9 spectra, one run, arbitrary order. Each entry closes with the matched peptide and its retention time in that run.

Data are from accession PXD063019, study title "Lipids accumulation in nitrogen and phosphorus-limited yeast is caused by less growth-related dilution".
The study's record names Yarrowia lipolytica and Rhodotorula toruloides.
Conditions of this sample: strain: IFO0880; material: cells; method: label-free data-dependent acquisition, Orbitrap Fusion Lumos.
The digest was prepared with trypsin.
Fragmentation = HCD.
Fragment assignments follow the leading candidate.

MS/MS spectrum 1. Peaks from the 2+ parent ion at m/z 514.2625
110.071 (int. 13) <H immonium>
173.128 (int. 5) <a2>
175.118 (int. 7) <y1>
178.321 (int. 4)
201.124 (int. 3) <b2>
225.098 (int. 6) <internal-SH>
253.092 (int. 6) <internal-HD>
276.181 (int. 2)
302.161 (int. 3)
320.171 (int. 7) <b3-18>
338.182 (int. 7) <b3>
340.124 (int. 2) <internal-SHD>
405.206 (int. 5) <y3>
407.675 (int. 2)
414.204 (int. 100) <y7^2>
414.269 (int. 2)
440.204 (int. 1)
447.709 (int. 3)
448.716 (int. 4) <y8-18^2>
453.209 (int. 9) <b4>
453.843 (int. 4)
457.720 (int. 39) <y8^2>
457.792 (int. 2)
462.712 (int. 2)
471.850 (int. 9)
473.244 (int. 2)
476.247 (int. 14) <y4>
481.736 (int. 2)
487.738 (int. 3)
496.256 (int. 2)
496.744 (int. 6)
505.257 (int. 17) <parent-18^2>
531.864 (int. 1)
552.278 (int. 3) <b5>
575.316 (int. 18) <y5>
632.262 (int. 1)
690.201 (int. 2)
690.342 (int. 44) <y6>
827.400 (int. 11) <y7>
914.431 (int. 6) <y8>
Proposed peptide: LSHDVATER - near certain
Elution time: 17.3 minutes

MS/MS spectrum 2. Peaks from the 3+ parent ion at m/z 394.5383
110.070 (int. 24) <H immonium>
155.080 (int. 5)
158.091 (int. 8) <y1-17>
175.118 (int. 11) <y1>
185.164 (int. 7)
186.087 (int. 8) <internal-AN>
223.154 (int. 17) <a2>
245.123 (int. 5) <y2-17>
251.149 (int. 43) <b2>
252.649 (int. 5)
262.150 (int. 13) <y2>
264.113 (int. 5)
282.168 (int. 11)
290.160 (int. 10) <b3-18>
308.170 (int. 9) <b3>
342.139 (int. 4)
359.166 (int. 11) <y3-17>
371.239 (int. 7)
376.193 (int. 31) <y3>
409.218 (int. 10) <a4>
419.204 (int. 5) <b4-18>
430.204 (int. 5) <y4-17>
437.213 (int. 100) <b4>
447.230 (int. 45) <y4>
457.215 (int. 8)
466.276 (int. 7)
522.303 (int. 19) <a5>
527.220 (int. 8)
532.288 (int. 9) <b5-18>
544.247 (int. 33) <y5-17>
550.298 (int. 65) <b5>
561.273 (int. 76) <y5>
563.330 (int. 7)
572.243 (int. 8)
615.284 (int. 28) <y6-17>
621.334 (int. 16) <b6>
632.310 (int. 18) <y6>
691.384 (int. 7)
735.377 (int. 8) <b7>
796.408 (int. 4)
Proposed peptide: HLGEIANANSR - near certain
Elution time: 21.7 minutes

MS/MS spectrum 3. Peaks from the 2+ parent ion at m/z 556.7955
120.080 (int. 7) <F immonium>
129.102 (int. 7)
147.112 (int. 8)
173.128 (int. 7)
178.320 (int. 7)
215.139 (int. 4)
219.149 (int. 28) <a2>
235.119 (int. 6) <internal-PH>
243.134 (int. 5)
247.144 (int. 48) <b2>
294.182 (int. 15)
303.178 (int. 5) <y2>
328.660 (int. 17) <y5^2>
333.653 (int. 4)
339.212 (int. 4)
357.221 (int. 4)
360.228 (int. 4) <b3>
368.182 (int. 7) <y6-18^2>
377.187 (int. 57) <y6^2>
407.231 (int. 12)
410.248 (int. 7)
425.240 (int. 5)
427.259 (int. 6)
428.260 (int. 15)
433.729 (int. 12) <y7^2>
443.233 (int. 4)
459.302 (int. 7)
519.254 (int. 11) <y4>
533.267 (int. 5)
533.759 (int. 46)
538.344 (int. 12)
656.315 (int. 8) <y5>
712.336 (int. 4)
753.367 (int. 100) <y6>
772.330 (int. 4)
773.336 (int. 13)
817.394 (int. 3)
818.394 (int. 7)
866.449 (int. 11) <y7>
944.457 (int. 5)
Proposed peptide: VFIPHSEQR - near certain
Elution time: 37.3 minutes

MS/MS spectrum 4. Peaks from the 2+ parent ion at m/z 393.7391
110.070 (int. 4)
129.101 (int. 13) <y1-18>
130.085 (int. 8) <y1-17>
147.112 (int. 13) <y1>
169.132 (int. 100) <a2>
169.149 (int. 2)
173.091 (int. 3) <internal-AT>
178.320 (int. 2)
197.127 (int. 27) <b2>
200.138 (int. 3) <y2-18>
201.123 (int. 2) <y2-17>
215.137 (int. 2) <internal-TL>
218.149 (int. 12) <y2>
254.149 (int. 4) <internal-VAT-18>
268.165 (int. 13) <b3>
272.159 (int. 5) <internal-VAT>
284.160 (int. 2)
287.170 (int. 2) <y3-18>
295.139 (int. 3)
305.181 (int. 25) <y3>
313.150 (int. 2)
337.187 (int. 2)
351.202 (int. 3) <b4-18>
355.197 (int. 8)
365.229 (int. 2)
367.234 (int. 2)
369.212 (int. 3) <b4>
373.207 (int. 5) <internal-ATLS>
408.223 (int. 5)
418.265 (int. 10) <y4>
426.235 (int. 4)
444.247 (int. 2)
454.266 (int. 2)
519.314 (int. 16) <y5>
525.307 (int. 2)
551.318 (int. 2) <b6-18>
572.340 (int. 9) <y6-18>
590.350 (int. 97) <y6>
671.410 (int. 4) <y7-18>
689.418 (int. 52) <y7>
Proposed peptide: PVATLSAK - near certain
Elution time: 32.2 minutes

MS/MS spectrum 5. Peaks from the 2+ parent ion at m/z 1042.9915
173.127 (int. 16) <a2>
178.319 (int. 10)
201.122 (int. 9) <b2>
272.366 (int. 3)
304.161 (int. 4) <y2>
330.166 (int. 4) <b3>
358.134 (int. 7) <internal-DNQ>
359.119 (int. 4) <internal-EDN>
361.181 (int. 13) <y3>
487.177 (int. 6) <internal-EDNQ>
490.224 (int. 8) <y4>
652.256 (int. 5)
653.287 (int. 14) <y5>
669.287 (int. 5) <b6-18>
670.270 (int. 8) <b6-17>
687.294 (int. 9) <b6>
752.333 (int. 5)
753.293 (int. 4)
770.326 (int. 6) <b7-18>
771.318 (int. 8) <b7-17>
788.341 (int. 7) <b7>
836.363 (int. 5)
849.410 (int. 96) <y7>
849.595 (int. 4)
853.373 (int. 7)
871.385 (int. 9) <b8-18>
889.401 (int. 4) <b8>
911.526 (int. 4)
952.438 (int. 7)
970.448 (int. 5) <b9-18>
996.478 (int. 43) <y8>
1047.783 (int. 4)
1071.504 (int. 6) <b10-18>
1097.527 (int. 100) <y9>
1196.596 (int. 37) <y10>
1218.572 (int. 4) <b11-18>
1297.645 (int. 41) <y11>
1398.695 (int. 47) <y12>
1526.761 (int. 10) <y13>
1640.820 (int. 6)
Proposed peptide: TVEDNQTTVTFPVYEGER - near certain
Elution time: 60.0 minutes

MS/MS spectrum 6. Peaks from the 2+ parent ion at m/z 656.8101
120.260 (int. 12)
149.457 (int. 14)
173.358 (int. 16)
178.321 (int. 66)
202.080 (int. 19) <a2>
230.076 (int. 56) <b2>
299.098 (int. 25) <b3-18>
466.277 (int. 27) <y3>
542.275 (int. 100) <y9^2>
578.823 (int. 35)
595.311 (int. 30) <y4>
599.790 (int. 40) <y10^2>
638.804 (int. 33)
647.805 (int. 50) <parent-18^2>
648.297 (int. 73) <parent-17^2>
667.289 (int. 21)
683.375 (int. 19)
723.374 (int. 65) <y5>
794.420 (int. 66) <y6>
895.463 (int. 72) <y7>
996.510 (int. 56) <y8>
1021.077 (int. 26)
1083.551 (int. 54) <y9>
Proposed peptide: NDSTTAQEYRK - near certain
Elution time: 16.9 minutes

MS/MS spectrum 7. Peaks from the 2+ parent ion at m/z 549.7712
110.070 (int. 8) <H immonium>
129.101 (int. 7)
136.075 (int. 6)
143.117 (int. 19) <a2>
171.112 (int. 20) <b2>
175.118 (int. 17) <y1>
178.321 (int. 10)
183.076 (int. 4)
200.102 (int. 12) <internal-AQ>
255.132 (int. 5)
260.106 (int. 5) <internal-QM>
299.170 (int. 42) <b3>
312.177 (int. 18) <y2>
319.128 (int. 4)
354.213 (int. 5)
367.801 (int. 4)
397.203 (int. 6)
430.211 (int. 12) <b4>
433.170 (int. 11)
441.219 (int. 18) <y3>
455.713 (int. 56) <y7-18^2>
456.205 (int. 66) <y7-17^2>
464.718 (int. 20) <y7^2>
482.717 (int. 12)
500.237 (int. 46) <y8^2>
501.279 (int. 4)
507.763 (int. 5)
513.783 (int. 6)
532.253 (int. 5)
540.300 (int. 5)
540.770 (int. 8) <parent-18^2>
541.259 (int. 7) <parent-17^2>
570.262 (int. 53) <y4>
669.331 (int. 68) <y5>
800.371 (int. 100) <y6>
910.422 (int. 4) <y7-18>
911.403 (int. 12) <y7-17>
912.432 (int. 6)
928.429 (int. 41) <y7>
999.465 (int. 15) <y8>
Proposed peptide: VAQMVEEHR - near certain
Elution time: 26.8 minutes

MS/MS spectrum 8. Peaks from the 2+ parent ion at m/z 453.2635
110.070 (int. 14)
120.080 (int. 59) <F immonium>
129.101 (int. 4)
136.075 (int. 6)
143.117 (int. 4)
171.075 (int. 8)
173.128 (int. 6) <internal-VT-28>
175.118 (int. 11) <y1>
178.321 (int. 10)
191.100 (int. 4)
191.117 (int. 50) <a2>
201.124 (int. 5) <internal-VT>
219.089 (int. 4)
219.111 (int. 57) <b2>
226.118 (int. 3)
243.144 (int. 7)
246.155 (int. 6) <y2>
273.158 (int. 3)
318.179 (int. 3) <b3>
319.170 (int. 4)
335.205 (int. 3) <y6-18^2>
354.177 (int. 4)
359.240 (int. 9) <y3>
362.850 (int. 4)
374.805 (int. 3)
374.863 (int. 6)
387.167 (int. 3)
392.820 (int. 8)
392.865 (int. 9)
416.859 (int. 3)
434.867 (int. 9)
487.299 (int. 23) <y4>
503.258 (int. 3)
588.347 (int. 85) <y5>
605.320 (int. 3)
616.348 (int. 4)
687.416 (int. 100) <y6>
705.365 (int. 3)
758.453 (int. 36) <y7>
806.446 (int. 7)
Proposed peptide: FAVTQLAR - near certain
Elution time: 47.8 minutes

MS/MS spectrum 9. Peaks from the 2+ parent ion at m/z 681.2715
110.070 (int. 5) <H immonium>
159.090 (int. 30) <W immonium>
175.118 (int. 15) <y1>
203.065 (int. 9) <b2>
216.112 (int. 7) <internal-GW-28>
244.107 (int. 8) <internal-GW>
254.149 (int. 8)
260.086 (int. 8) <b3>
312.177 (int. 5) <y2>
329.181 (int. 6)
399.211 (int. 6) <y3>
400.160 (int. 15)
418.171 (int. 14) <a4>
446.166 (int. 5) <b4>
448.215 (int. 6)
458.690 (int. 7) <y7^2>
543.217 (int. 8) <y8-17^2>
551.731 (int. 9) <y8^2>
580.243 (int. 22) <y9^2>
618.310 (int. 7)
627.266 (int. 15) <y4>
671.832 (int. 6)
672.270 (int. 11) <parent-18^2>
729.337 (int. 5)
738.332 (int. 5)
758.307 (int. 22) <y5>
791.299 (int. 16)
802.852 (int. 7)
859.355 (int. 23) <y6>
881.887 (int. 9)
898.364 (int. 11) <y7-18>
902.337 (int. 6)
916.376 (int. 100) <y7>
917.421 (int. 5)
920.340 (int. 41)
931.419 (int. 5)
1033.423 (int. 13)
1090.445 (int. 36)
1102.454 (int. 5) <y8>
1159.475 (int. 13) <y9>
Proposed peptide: SDGWGTMC[Nethylmaleimide]SHR - near certain
Elution time: 53.1 minutes